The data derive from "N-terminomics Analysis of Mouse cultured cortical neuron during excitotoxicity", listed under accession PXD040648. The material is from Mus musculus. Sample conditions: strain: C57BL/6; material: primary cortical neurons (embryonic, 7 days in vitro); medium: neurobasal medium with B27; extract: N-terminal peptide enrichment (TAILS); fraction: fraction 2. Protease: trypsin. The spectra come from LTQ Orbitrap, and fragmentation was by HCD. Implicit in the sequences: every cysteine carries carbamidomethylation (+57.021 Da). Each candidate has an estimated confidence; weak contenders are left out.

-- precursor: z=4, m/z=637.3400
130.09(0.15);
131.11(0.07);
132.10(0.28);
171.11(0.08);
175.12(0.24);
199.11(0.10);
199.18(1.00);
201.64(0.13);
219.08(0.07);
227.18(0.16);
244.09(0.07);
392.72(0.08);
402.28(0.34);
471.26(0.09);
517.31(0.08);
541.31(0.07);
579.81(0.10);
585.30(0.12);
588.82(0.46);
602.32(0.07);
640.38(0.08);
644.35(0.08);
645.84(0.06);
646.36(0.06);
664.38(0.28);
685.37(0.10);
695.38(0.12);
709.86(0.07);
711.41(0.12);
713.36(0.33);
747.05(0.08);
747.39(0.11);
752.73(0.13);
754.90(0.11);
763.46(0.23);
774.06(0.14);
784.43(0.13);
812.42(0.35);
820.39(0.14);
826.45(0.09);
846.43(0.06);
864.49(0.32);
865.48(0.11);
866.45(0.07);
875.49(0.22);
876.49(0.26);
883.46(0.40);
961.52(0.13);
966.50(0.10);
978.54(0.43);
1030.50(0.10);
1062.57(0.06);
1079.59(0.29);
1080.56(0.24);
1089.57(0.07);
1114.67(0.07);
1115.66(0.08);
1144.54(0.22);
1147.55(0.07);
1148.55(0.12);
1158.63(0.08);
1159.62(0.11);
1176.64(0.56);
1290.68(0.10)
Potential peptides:
1) LIGDAAK(+28.03)NQVAM(+15.99)NPTNTVFDAK(+28.03)R 0.80
Peak assignments:
- 171.11: internal IG
- 175.12: y1
- 199.11: internal PT
- 199.18: a2
- 201.64: y3^2
- 219.08: internal AM(+15.99)
- 227.18: b2
- 244.09: internal GDA
- 402.28: y3
- 517.31: y4
- 579.81: y10-H2O^2
- 588.82: y10^2
- 645.84: y11^2
- 664.38: y5
- 763.46: y6
- 774.06: y21^3
- 864.49: y7
- 883.46: b17-H2O^2
- 961.52: y8-NH3
- 978.54: y8
- 1062.57: y9-NH3
- 1079.59: y9
- 1158.63: y10-H2O
- 1159.62: y10-NH3
- 1176.64: y10
- 1290.68: y11